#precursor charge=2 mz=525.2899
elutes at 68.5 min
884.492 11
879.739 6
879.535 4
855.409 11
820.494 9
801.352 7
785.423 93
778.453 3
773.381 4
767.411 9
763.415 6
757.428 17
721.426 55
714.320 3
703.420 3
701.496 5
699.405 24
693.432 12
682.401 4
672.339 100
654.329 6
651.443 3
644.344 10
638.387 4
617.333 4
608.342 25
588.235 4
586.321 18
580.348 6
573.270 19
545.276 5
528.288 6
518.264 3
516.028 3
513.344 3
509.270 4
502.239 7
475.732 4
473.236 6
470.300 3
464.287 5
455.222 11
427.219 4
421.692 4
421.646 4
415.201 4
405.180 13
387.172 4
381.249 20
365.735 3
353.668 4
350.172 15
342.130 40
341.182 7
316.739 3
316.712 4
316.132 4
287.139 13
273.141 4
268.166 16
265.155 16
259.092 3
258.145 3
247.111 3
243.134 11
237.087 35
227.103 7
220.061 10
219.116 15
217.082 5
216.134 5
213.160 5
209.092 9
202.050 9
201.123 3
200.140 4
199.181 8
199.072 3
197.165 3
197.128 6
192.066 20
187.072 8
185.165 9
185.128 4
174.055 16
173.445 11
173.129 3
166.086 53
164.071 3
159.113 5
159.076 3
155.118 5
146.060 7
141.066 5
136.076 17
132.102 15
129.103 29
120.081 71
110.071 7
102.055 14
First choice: KEM[Oxidation]PAVLVF, 0.99
Elemental formula: C49H80N10O13S; Calculated mass: 1048.5627 Da; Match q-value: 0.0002; Protein: Protein disulfide-isomerase TMX3 (TMX3, Q96JJ7); Location: 195-203; Protein's organism: Homo sapiens; Observed mass: 1048.565 Da; Order taken from the database: K1-E2, P4-A5
Peak assignments:
166.086  y1 +F
265.155  y2 +V
258.145  b2 +KE
405.180  b3 +M[Oxidation]
573.270  b5 +PA
287.139  b5++
672.339  b6 +V
785.423  b7 +L
884.492  b8 +V
341.182  b3-CH4SO
387.172  b3-H2O
509.270  b5-CH4SO
608.342  b6-CH4SO
654.329  b6-H2O
721.426  b7-CH4SO
767.411  b7-H2O
820.494  b8-CH4SO
545.276  a5
644.344  a6
757.428  a7
268.166  internal PAV
316.132  internal M[Oxidation]PA
381.249  internal PAVL
415.201  internal M[Oxidation]PAV
102.055  imm. E
120.081  imm. F

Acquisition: Taxon: Homo sapiens. Protease digestion: not performed. The measurements were made on Orbitrap Fusion.